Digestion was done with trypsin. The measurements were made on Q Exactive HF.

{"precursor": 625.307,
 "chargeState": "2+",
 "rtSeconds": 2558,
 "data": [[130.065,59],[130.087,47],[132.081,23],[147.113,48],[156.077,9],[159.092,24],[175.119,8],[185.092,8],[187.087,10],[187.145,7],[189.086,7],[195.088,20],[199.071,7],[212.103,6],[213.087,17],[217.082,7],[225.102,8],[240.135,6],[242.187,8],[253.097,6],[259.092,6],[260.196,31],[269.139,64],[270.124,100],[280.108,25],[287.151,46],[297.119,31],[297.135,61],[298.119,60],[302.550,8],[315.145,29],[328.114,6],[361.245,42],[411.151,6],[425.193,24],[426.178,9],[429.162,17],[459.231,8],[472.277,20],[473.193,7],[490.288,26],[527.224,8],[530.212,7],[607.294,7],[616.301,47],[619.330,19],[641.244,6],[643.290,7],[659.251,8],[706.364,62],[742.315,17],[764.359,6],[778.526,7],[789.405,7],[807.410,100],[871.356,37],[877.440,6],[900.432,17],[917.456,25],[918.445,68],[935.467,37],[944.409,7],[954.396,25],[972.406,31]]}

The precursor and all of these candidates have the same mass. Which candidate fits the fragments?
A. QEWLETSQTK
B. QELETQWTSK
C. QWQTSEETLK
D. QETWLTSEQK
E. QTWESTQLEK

C (QWQTSEETLK).

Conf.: firm, 99%
Fragment assignments: y1-NH3 at 130.09, y1 at 147.11, imm. W at 159.09, TS internal at 189.09, SE-H2O internal at 199.07, SE internal at 217.08, y2-H2O at 242.19, EE internal at 259.09, y2 at 260.20, a2 at 287.15, b2-H2O at 297.14, b2-NH3 at 298.12, b2 at 315.15, y3 at 361.25, b3-H2O at 425.19, b3-NH3 at 426.18, y8-H2O^2+ at 459.23, y4-H2O at 472.28, y4 at 490.29, b4-NH3 at 527.22, precursor-H2O^2+ at 616.30, y5 at 619.33, y6 at 706.36, b6-H2O at 742.32, y7-H2O at 789.41, y7 at 807.41, b7-H2O at 871.36, y8-H2O at 917.46, y8-NH3 at 918.45, y8 at 935.47, b8-H2O at 972.41